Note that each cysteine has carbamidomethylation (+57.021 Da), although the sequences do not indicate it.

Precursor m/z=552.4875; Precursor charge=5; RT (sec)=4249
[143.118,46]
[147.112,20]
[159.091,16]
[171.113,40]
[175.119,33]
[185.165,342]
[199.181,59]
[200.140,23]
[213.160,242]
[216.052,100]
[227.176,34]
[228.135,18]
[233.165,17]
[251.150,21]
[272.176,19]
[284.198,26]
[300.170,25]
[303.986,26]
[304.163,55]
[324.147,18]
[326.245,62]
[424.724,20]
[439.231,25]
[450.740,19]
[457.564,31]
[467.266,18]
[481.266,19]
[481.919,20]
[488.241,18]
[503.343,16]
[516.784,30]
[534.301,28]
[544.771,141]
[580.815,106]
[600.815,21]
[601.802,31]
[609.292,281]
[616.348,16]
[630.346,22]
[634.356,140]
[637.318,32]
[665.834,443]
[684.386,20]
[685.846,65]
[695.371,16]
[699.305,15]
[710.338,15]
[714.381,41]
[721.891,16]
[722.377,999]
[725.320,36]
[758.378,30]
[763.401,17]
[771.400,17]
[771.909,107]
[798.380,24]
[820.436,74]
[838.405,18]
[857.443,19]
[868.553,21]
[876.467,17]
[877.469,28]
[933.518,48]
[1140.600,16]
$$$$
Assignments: 175.119 y1 | 233.165 a2 | 424.724 b7 2+ | 457.564 y13 3+ | 481.266 b8 2+ | 488.241 y8 2+ | 516.784 b9 2+ | 580.815 b10 2+ | 601.802 y11 2+ | 630.346 b11 2+ | 637.318 y12 2+ | 685.846 y13 2+ | 725.320 y6 | 838.405 y7
Best candidate: IFHEALHLAQVEPAVGAHIGDSYQR 90%
Modified residues: none
Formula: C124H188N36O36
Backbone bonds with an ion: 12 of 24
From protein: Haloacid dehalogenase-like hydrolase domain-containing protein 3 (HDHD3, Q5E9D6)
Protein positions: 172-196
Organism: Bos taurus
Measured neutral mass: 2757.401 Da
Residues whose order the peaks leave open: I1-H7, V15-A17, G20-Q24

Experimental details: Organism of origin: Bos taurus. Recorded for this sample: material: testes parenchyma. Protein digestion was performed with trypsin. Mass spectrometer Q Exactive, fragmentation HCD.